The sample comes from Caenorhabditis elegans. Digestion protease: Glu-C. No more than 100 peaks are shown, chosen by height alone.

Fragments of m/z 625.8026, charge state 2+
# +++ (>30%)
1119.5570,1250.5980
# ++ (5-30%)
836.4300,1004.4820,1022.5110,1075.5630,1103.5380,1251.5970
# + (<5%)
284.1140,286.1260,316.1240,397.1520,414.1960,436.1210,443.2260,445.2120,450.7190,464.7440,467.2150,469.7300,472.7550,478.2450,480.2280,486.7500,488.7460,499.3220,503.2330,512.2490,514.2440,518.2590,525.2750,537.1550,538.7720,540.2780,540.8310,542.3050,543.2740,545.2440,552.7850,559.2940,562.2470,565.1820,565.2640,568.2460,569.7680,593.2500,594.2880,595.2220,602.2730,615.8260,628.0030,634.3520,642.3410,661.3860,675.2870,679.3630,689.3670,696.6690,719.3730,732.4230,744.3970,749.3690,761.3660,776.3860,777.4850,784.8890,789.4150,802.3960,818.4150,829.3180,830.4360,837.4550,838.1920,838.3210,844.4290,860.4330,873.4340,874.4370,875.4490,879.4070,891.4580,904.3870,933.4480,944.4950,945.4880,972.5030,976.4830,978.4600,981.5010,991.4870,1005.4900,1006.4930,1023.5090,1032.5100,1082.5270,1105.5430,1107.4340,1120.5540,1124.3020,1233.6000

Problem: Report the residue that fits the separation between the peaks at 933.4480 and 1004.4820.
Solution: The step is 71.0340; alanine (A) has residue mass 71.0371 and matches it.

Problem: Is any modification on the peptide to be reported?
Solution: No modification to report.

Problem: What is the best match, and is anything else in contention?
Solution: MPWFKGWAVE
Chance of being right: 99%

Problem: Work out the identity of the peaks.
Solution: 543.2740 [b9-H2O++]; 562.2470 [b4]; 689.3670 [y6]; 818.4150 [y7-H2O]; 836.4300 [y7]; 933.4480 [b7]; 976.4830 [a8]; 1004.4820 [b8]; 1005.4900 [b8 13C]; 1006.4930 [b8 13C2]; 1022.5110 [y8]; 1023.5090 [y8 13C]; 1103.5380 [b9]; 1119.5570 [y9]; 1120.5540 [y9 13C]; 1250.5980 [precursor]; 1251.5970 [precursor 13C]

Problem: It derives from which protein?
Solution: Elongation factor 1-alpha (eef-1A.1, P53013), residues 208 to 217.

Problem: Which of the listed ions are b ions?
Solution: b4, b7, b8 and b9.